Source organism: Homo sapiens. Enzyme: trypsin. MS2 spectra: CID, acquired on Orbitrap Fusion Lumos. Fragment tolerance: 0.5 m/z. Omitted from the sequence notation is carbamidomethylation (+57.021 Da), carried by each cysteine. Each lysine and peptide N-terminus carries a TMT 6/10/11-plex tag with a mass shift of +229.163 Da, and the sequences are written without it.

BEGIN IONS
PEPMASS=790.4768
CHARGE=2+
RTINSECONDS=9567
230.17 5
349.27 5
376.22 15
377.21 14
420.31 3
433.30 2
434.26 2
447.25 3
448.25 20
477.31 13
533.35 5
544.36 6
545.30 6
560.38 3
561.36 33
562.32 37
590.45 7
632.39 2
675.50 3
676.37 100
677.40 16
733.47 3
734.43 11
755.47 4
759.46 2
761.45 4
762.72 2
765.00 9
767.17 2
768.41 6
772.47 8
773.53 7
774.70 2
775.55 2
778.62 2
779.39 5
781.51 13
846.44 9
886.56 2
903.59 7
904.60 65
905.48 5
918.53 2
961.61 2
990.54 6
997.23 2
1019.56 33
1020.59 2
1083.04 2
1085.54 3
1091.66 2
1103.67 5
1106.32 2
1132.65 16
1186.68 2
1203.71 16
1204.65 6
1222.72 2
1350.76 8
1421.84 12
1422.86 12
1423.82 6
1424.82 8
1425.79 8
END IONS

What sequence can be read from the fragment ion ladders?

In neutral form, the 2+ precursor at m/z 790.4768 has a mass of 1578.939 Da.

Reading the y ions from the C-terminus, with water plus a proton (19.018) as the start:
y1 376.22: +357.20 = K(+229.16)
y2 477.31: +101.09 = T
y3 590.45: +113.14 = L/I
y4 677.40: +86.95 = S
y5 734.43: +57.03 = G
y7 904.60: +170.17 = a gap consistent with A + V, or G + L/I
y8 1019.56: +114.96 = D
y9 1132.65: +113.09 = L/I
y10 1203.71: +71.06 = A
From: last y ion; to: whole peptide (MH+); difference: 376.24 = F with the terminal +229.16

With a proton (1.007) as the starting point, the b ladder from the N-terminus reads:
b1 377.21: +376.20 = F with the terminal +229.16
b2 448.25: +71.04 = A
b3 561.36: +113.11 = L/I
b4 676.37: +115.01 = D
b6 846.44: +170.07 = a gap consistent with A + V, or G + L/I
b7 903.59: +57.15 = G
b8 990.54: +86.95 = S
b9 1103.67: +113.13 = L/I
b10 1204.65: +100.98 = T
Whole peptide (MH+, less water) minus the last b ion: 357.29 = K(+229.16)

Putting the steps together: FALD(170.07 Da)GSLTK. This is not a full sequence. Leu and Ile weigh the same, so both are written L.

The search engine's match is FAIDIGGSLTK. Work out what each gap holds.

170.07 Da is IG, whose residues add up to 170.106.
Whole peptide: calculated 1578.939 Da, measured 1578.939.

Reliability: confident
Explained peaks:
| m/z | ion |
|---|---|
| 349.27 | a1 |
| 376.22 | y1 |
| 377.21 | b1 |
| 420.31 | a2 |
| 448.25 | b2 |
| 477.31 | y2 |
| 533.35 | a3 |
| 544.36 | b3-NH3 |
| 561.36 | b3 |
| 590.45 | y3 |
| 676.37 | b4 |
| 677.40 | y4 |
| 734.43 | y5 |
| 761.45 | a5 |
| 781.51 | prec-H2O 2+ |
| 846.44 | b6 |
| 886.56 | y7-H2O |
| 903.59 | b7 |
| 904.60 | y7 |
| 905.48 | y7 M+1 |
| 990.54 | b8 |
| 1019.56 | y8 |
| 1020.59 | y8 M+1 |
| 1085.54 | b9-H2O |
| 1103.67 | b9 |
| 1132.65 | y9 |
| 1203.71 | y10 |
| 1204.65 | b10 |